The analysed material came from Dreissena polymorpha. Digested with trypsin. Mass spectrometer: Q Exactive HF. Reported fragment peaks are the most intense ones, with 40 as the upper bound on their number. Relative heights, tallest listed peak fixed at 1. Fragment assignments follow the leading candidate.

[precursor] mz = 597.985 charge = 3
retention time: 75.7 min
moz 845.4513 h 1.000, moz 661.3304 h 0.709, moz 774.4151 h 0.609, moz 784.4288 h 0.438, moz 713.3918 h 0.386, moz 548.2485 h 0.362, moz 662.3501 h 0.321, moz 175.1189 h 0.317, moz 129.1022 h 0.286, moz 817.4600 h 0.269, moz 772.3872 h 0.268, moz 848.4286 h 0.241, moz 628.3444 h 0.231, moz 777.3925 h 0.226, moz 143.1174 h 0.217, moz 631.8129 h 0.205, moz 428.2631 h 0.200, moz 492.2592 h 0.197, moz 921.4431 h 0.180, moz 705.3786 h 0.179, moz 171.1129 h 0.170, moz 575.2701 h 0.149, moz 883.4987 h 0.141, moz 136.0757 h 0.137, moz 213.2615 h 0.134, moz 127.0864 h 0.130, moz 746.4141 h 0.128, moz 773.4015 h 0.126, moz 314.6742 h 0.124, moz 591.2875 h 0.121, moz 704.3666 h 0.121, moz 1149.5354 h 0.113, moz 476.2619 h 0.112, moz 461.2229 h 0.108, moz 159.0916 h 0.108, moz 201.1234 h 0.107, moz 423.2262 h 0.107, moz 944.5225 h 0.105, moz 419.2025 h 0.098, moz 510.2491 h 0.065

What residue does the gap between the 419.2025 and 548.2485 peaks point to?
The residue matching the gap of 129.0460 is glutamate (E), residue mass 129.0426.

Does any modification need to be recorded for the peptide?
Yes. Present: oxidation on M13.

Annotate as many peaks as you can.
m/z 175.1189: y1 +R
m/z 492.2592: y4 +M[Oxidation]VA
m/z 777.3925: y7 +DGI
m/z 848.4286: y8 +A
m/z 419.2025: b3 +RFD
m/z 548.2485: b4 +E
m/z 661.3304: b5 +I
m/z 774.4151: b6 +L
m/z 845.4513: b7 +A
m/z 423.2262: b7^2
m/z 944.5225: b8 +V
m/z 428.2631: y4-CH4SO
m/z 713.3918: y7-CH4SO
m/z 784.4288: y8-CH4SO
m/z 883.4987: y9-CH4SO
m/z 746.4141: a6
m/z 817.4600: a7
m/z 143.1174: int. AV-CO
m/z 171.1129: int. AV

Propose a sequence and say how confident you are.
RFDEILAVADGIM[Oxidation]VAR, high, 99%

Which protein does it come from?
Pyruvate kinase (DPMN_181123, A0A9D4I507), residues 331 to 346.

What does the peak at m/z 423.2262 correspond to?
m/z 423.2262 is labelled b7^2, which refers to the first 7 residues (RFDEILA), charge 2+.

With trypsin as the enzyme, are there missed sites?
1 found, after R1.

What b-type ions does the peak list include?
b3, b4, b5, b6, b7 and b8.